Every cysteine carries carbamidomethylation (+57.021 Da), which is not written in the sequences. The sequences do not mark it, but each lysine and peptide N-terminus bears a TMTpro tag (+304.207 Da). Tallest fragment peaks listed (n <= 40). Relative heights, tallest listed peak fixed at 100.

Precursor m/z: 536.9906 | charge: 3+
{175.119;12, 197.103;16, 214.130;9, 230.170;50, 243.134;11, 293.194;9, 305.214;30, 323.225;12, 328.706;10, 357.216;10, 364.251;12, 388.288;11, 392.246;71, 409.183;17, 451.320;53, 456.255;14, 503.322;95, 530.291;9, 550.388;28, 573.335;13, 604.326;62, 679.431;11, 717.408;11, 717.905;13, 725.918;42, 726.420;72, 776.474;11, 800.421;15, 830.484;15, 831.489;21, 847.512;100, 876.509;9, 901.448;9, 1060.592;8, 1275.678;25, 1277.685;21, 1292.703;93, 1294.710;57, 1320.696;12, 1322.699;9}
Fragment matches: y1 at 451.320; y2 at 550.388; y3 at 679.431; y6(2+) at 503.322; b1 at 392.246; b3 at 604.326; b7(2+) at 530.291; b5-NH3 at 800.421; a1 at 364.251; int GRIE at 456.255; tag ion at 305.214
Possible peptides: {"SPDGRIEVK": 0.99}
Modified residues: only the fixed ones
Precursor mass error: +0.5 ppm
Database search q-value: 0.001
From protein: Neural cell adhesion molecule 2 (Ncam2, Q6RKB3)
Location: 349-357
Taxon: Rattus norvegicus
Neutral mass: 1607.950 Da

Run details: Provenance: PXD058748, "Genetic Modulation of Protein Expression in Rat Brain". Sample from Rattus norvegicus. The protease here was trypsin. Which instrument and fragmentation? Orbitrap Fusion and HCD.